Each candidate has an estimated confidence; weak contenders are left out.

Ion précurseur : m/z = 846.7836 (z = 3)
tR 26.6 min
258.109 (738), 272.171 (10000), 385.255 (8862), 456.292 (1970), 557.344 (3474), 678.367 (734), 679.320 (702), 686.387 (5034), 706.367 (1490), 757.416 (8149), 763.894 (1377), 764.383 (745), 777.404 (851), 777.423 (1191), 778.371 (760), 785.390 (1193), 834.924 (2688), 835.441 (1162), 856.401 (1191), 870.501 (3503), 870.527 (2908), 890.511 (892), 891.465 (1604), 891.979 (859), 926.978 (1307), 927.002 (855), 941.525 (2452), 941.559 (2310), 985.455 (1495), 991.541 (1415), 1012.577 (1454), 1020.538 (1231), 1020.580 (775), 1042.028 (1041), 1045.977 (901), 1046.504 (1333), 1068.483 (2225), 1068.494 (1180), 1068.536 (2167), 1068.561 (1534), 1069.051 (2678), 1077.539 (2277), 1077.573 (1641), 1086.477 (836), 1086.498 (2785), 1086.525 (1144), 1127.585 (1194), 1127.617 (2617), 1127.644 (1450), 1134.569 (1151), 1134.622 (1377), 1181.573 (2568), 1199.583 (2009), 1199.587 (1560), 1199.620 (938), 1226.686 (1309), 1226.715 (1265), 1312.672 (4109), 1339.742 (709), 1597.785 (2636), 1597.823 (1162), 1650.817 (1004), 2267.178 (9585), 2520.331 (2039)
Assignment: RPSVC[+57.0215]NAAETLLVDAAIAETALPR, 99%
Theoretical neutral mass: 2537.3272 Da
Explained intensity: 71%
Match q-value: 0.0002
Order taken from the database: R1-A8, P23-R24
Marked peaks:
272.171  y2
2267.178  b22
385.255  y3
757.416  y7
686.387  y6
1312.672  b12
870.501  y8
557.344  y5
1086.498  b10
834.924  b16^2
1069.051  b21-NH3^2
1597.785  b15
1127.617  y11
1181.573  b11-H2O
941.525  y9
1077.539  b21^2
1068.536  b21-H2O^2
1199.583  b11
456.292  y4
891.465  b17^2
985.455  b9
706.367  b13^2
1012.577  y10
763.894  b14^2
1226.686  y12
926.978  b18^2
856.401  b8
1068.494  b10-H2O
1134.569  y22-NH3^2
1042.028  b20^2
1650.817  b16-H2O
258.109  int(DAA)
1339.742  y13

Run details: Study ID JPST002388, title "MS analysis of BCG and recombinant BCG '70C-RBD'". Conditions of this sample: organism: Mycobacterium bovis BCG; medium: Sauton medium; extract: SDS-PAGE gel band, in-gel trypsin digest. Digested with trypsin. The data come from TripleTOF 5600.